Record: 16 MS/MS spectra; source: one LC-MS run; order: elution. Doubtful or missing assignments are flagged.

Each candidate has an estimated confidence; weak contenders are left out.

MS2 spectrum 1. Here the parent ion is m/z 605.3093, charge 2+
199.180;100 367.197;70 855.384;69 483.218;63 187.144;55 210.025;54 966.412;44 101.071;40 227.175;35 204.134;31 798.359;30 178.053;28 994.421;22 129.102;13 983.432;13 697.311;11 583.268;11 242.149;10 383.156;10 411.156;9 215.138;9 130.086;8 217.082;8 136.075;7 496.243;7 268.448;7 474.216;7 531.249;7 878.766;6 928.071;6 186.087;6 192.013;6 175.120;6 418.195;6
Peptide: no confident match

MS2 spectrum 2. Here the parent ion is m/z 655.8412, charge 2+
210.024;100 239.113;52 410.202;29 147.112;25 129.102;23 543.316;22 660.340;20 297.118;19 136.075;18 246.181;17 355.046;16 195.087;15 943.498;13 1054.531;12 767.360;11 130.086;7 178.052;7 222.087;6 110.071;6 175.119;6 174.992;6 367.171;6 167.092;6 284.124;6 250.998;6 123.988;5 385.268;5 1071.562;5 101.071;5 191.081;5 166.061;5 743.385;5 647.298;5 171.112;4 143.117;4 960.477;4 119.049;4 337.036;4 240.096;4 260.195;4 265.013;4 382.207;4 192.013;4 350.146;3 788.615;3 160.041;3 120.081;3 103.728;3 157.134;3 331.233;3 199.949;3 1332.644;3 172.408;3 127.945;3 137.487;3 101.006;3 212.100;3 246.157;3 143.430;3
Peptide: THQSLAEPDAIK via the M+1 peak
Match confidence: 0.99
Molecular formula: C56H92N16O20
Monoisotopic mass: 1308.6674 Da
Share of listed intensity explained: 36%
Bond coverage: 7 of 11
Ions assigned: 239.113 b2; 147.112 y1; 129.102 y1-18; 543.316 y5; 943.498 y9; 1054.531 y10-17; 767.360 b7; 130.086 y1-17; 110.071 immonium H; 367.171 b3; 284.124 internal PDA; 1071.562 y10; 101.071 immonium Q; 743.385 y7; 260.195 y2; 350.146 b3-17; 331.233 y3

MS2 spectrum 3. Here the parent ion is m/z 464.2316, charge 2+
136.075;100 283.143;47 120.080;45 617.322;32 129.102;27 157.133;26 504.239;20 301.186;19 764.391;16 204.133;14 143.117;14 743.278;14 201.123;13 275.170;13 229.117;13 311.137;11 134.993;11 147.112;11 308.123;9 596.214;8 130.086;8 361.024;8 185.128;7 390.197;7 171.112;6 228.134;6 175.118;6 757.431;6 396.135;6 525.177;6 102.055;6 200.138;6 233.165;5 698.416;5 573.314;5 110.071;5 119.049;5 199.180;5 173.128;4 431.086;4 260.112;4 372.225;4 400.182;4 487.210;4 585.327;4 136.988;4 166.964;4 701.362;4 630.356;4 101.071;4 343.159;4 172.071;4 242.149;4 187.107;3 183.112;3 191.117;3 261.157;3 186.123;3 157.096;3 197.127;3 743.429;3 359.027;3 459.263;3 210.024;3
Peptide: YFIND[+57.0215]AK
Match confidence: 0.45
Other contenders: YFINDAK[+57.0215] [0.20]
The site of the modification is ambiguous.
Ions assigned (top candidate): 136.075 immonium Y; 283.143 a2; 120.080 immonium F; 617.322 y5; 129.102 y1-18; 504.239 y4; 764.391 y6; 201.123 y2-17; 311.137 b2; 147.112 y1; 130.086 y1-17; 390.197 y3; 228.134 internal IN; 200.138 y2-18; 233.165 internal FI-28; 400.182 internal IND[+57.0215]; 487.210 y4-17; 261.157 internal FI

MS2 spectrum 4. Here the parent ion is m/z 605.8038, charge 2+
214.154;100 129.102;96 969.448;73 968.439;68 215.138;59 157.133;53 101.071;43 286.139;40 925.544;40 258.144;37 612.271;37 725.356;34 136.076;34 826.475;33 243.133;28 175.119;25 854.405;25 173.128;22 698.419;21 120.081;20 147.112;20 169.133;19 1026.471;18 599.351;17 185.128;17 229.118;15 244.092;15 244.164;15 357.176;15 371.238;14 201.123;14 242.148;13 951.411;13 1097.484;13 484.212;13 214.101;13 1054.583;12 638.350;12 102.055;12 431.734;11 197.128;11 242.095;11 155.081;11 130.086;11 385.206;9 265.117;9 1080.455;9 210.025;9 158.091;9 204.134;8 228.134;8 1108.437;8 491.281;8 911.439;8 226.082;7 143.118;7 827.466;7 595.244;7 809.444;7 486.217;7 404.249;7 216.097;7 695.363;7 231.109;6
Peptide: [+57.0215]-AIDSEFSGSIK
Match confidence: 0.50
Other contenders: AID[+57.0215]SEFSGSIK [0.15]; AIDSE[+57.0215]FSGSIK [0.05]
The site of the modification is ambiguous.
Ions assigned (top candidate): 214.154 a2; 129.102 y1-18; 969.448 y9; 101.071 a1; 258.144 internal GSI; 120.081 immonium F; 147.112 y1; 357.176 b3; 242.148 b2; 951.411 b9; 638.350 y6; 102.055 immonium E; 130.086 y1-17; 491.281 y5; 404.249 y4

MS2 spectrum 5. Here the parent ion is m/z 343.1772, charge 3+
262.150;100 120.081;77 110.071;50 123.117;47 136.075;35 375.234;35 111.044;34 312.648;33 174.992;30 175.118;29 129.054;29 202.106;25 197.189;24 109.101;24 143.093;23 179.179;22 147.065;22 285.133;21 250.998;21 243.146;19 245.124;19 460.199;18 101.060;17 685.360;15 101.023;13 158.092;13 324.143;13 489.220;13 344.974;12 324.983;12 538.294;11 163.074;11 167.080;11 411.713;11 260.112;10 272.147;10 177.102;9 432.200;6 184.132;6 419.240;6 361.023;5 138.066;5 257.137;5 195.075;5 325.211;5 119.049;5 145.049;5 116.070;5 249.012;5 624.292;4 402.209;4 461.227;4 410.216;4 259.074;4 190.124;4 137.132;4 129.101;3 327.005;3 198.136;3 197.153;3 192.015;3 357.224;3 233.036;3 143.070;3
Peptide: GFHFYISR via the M+1 peak
Match confidence: 0.99
Molecular formula: C50H67N13O11
Monoisotopic mass: 1025.5083 Da
Share of listed intensity explained: 45%
Bond coverage: 6 of 7
Ions assigned: 262.150 y2; 120.081 immonium F; 110.071 immonium H; 136.075 immonium Y; 375.234 y3; 175.118 y1; 285.133 internal FH; 245.124 y2-17; 685.360 y5; 158.092 y1-17; 324.143 b3-18; 489.220 b4; 538.294 y4; 411.713 y6^2+; 177.102 a2; 432.200 internal FHF; 257.137 internal FH-28; 461.227 a4; 357.224 y3-18

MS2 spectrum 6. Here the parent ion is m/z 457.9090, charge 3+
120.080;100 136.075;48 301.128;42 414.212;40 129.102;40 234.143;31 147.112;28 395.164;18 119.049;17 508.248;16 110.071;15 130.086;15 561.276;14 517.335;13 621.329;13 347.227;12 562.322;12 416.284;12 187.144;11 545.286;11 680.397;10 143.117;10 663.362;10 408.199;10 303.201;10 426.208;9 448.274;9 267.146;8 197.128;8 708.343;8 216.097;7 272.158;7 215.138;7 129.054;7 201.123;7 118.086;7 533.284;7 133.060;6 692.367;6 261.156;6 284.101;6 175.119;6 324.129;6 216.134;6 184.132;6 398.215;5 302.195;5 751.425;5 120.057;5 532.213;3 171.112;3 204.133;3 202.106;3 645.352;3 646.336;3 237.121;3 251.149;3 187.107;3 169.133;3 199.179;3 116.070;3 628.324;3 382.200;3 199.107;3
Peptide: YHLFFTNTISK via the M+1 peak
Match confidence: 0.99
Molecular formula: C66H95N15O17
Monoisotopic mass: 1369.7030 Da
Share of listed intensity explained: 67%
Bond coverage: 9 of 10
Ions assigned: 120.080 immonium F; 136.075 immonium Y; 301.128 b2; 414.212 b3; 129.102 y1-18; 234.143 y2; 147.112 y1; 110.071 immonium H; 130.086 y1-17; 561.276 b4; 347.227 y3; 562.322 y5; 187.144 internal TI-28; 545.286 y5-17; 663.362 y6; 448.274 y4; 197.128 internal TI-18; 708.343 b5; 216.097 internal TN; 215.138 internal TI; 201.123 internal IS; 533.284 a4; 261.156 internal LF; 216.134 y2-18; 398.215 internal HLF; 645.352 y6-18; 646.336 y6-17; 251.149 internal HL

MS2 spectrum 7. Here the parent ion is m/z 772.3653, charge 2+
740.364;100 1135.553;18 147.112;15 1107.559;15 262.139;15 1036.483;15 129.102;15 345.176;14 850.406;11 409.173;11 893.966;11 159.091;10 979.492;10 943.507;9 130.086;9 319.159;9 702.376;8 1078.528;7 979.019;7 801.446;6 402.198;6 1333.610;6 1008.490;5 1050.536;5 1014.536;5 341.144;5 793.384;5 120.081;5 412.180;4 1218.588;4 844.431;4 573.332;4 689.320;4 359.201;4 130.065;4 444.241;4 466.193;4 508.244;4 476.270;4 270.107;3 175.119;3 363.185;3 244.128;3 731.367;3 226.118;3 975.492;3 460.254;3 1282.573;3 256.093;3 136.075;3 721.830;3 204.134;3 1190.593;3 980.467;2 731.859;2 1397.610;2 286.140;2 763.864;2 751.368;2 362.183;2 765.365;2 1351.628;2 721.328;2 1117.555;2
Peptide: KS[+27.9949]TYGSVSSPSSSNK
Match confidence: 0.30
Other contenders: K[+27.9949]STYGSVSSPSSSNK [0.05]
The site of the modification is ambiguous.
Ions assigned (top candidate): 147.112 y1; 1036.483 y11; 129.102 y1-18; 345.176 b3; 130.086 y1-17; 689.320 y7-17; 508.244 b4; 244.128 b2; 226.118 b2-18; 1282.573 y13-18; 136.075 immonium Y; 1397.610 b14; 751.368 b7

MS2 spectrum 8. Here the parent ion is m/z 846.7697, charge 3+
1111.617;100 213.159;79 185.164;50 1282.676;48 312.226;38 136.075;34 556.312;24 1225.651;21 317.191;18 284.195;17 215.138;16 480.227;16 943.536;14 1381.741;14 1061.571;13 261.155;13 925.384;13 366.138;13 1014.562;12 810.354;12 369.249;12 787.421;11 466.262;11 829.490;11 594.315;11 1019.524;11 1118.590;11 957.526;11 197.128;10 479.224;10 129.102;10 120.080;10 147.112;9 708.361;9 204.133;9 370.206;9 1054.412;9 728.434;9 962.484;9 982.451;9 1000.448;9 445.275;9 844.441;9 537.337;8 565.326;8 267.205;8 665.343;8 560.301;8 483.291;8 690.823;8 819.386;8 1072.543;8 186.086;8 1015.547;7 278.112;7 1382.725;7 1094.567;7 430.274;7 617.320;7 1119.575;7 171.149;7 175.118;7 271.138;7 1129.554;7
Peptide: VIAVAEH[+57.0215]NGAVYNADGLNIDALNK
Match confidence: 0.15
Other contenders: VIAVAEHNGAVYNADGLNID[+57.0215]ALNK [0.10]; VIAVAE[+57.0215]HNGAVYNADGLNIDALNK [0.10]
The site of the modification is ambiguous.
Ions assigned (top candidate): 213.159 b2; 185.164 a2; 136.075 immonium Y; 284.195 b3; 261.155 y2; 787.421 y7; 1019.524 b10; 1118.590 b11; 957.526 y9; 129.102 y1-18; 147.112 y1; 445.275 y4; 565.326 b6-18; 560.301 y5

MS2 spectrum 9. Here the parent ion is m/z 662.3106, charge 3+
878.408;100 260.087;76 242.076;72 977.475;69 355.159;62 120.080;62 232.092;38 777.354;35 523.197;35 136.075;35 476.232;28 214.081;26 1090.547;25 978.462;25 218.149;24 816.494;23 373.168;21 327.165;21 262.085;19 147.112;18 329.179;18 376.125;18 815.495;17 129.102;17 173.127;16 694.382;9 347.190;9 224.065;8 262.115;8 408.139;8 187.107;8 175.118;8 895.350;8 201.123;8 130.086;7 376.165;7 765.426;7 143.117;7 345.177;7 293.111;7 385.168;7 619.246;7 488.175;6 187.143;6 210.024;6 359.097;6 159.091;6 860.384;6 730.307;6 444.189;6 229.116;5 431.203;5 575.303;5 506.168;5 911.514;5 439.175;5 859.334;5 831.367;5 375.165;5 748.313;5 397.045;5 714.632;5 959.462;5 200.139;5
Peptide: [+27.9949]-SGSIFNNM[+15.9949]IVTDSVEEAK
Match confidence: 0.85
Molecular formula: C83H133N21O33S
Monoisotopic mass: 1983.9095 Da
Share of listed intensity explained: 73%
Bond coverage: 12 of 17
Ions assigned: 878.408 y8; 260.087 b3; 242.076 b3-18; 977.475 y9; 355.159 b4-18; 120.080 immonium F; 232.092 a3; 777.354 y7; 523.197 internal FNNM[+15.9949]; 476.232 y4; 1090.547 y10; 218.149 y2; 373.168 b4; 262.085 internal NM[+15.9949]; 147.112 y1; 329.179 y3-18; 376.125 internal NNM[+15.9949]; 129.102 y1-18; 347.190 y3; 262.115 internal FN; 187.107 internal SV; 895.350 b8; 201.123 y2-17; 130.086 y1-17; 345.177 a4; 860.384 y8-18; 730.307 b7-18; 229.116 internal VE; 575.303 y5; 375.165 internal NM[+15.9949]I; 748.313 b7; 959.462 y9-18; 200.139 y2-18

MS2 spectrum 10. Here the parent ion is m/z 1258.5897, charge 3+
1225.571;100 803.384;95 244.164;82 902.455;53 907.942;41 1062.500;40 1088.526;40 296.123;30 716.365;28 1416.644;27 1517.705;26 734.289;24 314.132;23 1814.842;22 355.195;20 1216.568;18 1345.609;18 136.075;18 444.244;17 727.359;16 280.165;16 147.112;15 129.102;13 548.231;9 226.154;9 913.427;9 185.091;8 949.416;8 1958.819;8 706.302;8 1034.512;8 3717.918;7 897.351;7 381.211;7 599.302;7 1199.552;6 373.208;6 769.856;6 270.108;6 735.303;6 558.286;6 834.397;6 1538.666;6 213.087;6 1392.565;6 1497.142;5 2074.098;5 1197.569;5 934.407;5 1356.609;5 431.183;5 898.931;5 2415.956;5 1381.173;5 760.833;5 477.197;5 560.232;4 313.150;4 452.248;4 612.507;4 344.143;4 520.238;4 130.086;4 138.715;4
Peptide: KSDIFQDDIYPDTYAGEPSLTAEQWVSGTNAEPK via the M+1 peak
Match confidence: 0.90
Molecular formula: C167H246N40O60
Monoisotopic mass: 3771.7428 Da
Share of listed intensity explained: 71%
Bond coverage: 16 of 33
Ions assigned: 1225.571 b10; 803.384 y8; 244.164 y2; 902.455 y9; 907.942 y17^2+; 1062.500 b9; 1088.526 y10; 716.365 y7; 1517.705 y14; 314.132 b3-17; 355.195 y3-18; 136.075 immonium Y; 444.244 b4; 147.112 y1; 129.102 y1-18; 548.231 internal PDTYA; 226.154 y2-18; 185.091 internal PS; 949.416 b8; 1034.512 a9; 599.302 internal PSLTAE; 1199.552 y11-17; 373.208 y3; 769.856 b13^2+; 558.286 y5; 834.397 b7; 213.087 internal PD; 1197.569 a10; 898.931 y17-18^2+; 477.197 internal YPDT; 313.150 b3-18; 344.143 internal DDI; 130.086 y1-17

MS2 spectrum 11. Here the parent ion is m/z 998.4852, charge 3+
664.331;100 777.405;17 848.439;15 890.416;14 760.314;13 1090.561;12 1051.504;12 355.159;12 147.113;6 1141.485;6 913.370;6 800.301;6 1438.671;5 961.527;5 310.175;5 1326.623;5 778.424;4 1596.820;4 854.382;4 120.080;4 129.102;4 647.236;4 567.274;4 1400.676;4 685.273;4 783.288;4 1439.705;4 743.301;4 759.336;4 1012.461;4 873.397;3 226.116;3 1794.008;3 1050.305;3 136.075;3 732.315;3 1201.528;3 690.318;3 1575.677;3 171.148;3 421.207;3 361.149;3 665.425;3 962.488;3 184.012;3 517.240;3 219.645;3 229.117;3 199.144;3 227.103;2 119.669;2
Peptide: SSEM[+15.9949]NVLIPGATENDDLVELAIPEQYK via the M+2 peak
Match confidence: 0.55
Other contenders: SSEM[+15.9949]N[+0.9840]VLIPGATENDDLVELAIPEQYK via the M+1 peak [0.20]; SSEM[+15.9949]NVLIPGATEN[+0.9840]DDLVELAIPEQYK via the M+1 peak [0.15]
A deamidated peptide is hard to tell from a heavier isotope of the unmodified one.
Ions assigned (top candidate): 664.331 y5; 777.405 y6; 848.439 y7; 890.416 b8; 760.314 b7-17; 1090.561 y9; 1051.504 y19^2+; 355.159 internal PEQ; 147.113 y1; 961.527 y8; 310.175 y2; 129.102 y1-18; 647.236 b6-17; 567.274 y4; 1400.676 y25-17^2+; 759.336 b7-18; 873.397 b8-17; 226.116 internal PGA; 136.075 immonium Y; 421.207 y3-17; 361.149 internal M[+15.9949]NV; 229.117 internal DL

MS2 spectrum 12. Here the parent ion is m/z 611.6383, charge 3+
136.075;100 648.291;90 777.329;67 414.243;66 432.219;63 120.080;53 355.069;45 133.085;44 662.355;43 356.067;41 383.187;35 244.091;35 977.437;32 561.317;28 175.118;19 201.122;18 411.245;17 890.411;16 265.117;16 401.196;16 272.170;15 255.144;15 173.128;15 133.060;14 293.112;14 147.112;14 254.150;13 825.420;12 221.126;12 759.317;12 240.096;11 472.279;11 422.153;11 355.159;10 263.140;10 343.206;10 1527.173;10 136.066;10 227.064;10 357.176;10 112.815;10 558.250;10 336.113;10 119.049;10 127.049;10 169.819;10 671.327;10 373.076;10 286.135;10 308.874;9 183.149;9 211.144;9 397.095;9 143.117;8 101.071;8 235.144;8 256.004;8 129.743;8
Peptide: DQLNSLLASLESEGAER via the M+1 peak
Match confidence: 0.99
Molecular formula: C75H126N22O31
Monoisotopic mass: 1830.8959 Da
Share of listed intensity explained: 31%
Bond coverage: 10 of 16
Ions assigned: 648.291 y6; 777.329 y7; 432.219 y4; 244.091 b2; 977.437 y9; 175.118 y1; 890.411 y8; 759.317 y7-18; 227.064 b2-17; 357.176 b3; 558.250 b5; 671.327 b6; 101.071 immonium Q

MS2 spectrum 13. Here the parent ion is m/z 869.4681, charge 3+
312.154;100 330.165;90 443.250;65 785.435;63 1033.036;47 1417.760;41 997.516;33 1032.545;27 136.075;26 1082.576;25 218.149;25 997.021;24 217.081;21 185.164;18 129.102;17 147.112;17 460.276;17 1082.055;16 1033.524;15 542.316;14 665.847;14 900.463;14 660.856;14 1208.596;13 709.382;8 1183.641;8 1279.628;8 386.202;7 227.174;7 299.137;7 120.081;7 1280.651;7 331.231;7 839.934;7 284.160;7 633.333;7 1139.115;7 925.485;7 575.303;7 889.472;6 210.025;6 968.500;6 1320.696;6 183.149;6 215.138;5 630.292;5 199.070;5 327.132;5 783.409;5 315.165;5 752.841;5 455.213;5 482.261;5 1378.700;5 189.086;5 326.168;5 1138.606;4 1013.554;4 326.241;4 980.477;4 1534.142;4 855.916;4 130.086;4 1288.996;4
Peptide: DTILVAGSAVNFPHGIIDPIDEIAK via the M+1 peak
Match confidence: 0.99
Molecular formula: C118H189N29O37
Monoisotopic mass: 2604.3799 Da
Share of listed intensity explained: 74%
Bond coverage: 19 of 24
Ions assigned: 312.154 b3-18; 330.165 b3; 443.250 b4; 785.435 y7; 1417.760 y13; 997.516 y19^2+ M+1; 1032.545 y20^2+; 218.149 y2; 997.021 y19^2+; 217.081 b2; 129.102 y1-18; 147.112 y1; 460.276 y4; 1082.055 y21^2+; 542.316 b5; 900.463 y8; 660.856 y12^2+; 709.382 y13^2+; 1183.641 y11; 227.174 internal IL; 120.081 immonium F; 331.231 y3; 839.934 y15^2+; 633.333 internal PHGIID; 1139.115 y22^2+ M+1; 575.303 y5; 889.472 y16^2+; 968.500 y18^2+; 1320.696 y12; 215.138 internal TI; 199.070 b2-18; 315.165 internal VAGS; 455.213 internal PIDE; 189.086 a2; 326.168 internal IDP; 1138.606 y22^2+; 1013.554 y9; 326.241 internal ILV; 130.086 y1-17

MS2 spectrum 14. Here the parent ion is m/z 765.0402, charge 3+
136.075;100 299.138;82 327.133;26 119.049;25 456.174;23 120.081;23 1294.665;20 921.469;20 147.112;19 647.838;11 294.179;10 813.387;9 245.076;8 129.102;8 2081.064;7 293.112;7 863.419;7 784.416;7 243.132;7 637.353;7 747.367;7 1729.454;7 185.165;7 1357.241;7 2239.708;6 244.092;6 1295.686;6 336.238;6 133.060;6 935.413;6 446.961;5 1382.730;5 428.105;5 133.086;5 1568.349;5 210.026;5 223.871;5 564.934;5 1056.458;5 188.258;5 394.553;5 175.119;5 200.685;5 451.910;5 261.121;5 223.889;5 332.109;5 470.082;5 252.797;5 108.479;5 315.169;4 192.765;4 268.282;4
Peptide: YYELVDESPYIHFLSE[+14.0157]FK
Match confidence: 0.85
Molecular formula: C111H153N21O32
Monoisotopic mass: 2292.0991 Da
Share of listed intensity explained: 66%
Bond coverage: 9 of 17
Ions assigned: 136.075 immonium Y; 299.138 a2; 327.133 b2; 456.174 b3; 120.081 immonium F; 1294.665 y10; 921.469 y7; 147.112 y1; 647.838 y10^2+; 294.179 y2; 813.387 y13^2+; 245.076 internal DE; 129.102 y1-18; 293.112 internal YE; 784.416 y6; 243.132 internal EL; 637.353 y5; 747.367 y12-17^2+; 261.121 internal PY

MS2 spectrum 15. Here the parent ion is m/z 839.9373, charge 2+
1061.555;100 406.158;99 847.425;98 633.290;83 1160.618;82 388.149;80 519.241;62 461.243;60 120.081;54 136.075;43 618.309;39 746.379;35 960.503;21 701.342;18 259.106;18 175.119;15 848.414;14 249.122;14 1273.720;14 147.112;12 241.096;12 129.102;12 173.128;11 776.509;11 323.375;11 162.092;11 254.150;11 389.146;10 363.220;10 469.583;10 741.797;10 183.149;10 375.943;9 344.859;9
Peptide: [+42.0106]-FSEIVTLTLGDGTQR
Match confidence: 0.90
Molecular formula: C73H119N19O26
Monoisotopic mass: 1677.8574 Da
Share of listed intensity explained: 80%
Bond coverage: 9 of 14
Ions assigned: 1061.555 y10; 406.158 b3; 847.425 y8; 633.290 y6; 1160.618 y11; 388.149 b3-18; 519.241 b4; 461.243 y4; 120.081 immonium F; 618.309 b5; 746.379 y7; 960.503 y9; 701.342 b6-18; 259.106 b2-18; 175.119 y1; 249.122 a2; 162.092 a1

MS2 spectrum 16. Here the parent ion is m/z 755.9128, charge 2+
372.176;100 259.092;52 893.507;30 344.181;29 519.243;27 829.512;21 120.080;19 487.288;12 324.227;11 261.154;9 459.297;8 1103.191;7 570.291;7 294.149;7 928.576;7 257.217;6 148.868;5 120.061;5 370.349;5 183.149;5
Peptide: [+27.9949]-TELFVPILYIM[+15.9949]K
Match confidence: 0.85
Molecular formula: C73H115N13O19S
Monoisotopic mass: 1509.8153 Da
Share of listed intensity explained: 84%
Bond coverage: 6 of 11
Ions assigned: 372.176 b3; 259.092 b2; 893.507 y7; 344.181 a3; 519.243 b4; 829.512 y7-64; 120.080 immonium F; 487.288 internal PILY; 324.227 internal PIL; 570.291 y4; 294.149 y2

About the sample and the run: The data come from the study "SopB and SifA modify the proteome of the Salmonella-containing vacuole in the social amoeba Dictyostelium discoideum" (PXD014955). Organisms in this study: Dictyostelium discoideum and Salmonella enterica subsp. enterica serovar Typhimurium str. 14028S. Sample conditions: fraction: gel slice 5. Cleaved with trypsin. How were the spectra acquired? On Q Exactive, using HCD.